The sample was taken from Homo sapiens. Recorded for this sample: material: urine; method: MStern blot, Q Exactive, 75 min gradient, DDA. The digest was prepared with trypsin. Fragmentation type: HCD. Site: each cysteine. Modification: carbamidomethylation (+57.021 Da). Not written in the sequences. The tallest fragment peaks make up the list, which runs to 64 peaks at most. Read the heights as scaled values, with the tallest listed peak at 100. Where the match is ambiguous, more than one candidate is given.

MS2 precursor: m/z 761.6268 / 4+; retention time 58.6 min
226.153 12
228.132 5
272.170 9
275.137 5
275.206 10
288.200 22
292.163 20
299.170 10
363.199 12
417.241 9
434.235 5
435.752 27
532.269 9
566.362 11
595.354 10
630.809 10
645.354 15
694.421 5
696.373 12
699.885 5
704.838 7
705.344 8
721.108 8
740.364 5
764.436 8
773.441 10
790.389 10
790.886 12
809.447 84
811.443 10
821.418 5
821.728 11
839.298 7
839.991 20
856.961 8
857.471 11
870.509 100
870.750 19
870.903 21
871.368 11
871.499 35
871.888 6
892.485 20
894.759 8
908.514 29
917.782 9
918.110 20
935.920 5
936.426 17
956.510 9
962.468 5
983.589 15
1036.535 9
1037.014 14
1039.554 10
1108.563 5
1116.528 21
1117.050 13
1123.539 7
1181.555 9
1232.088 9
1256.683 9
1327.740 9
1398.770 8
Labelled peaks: y2+ at 288.200, y3+ at 417.241, y4+ at 532.269, y5+ at 645.354, y6+ at 773.441, y7+ at 870.509, y7++ at 435.752, y8+ at 983.589, y10+ at 1256.683, y11+ at 1327.740, y12+ at 1398.770, y12++ at 699.885, y15++ at 856.961, y16++ at 892.485, y17++ at 956.510, y18++ at 1036.535, y19++ at 1116.528, y24+++ at 917.782, b2+ at 292.163, b3+ at 363.199, b4+ at 434.235, b2-NH3+ at 275.137, y24+++ isotope at 918.110
Interpretation: YKAAFTECCQAADKAACLLPKLDELR as its M+1 isotope
Est. probability: 90%
Modified residues: only the fixed ones | Monoisotopic mass: 3041.4773 Da | Share of listed intensity explained: 42% | Bond coverage: 18 of 25 | From protein: Albumin (ALB, P02768) | Residues: 185-210 | Protein's organism: Homo sapiens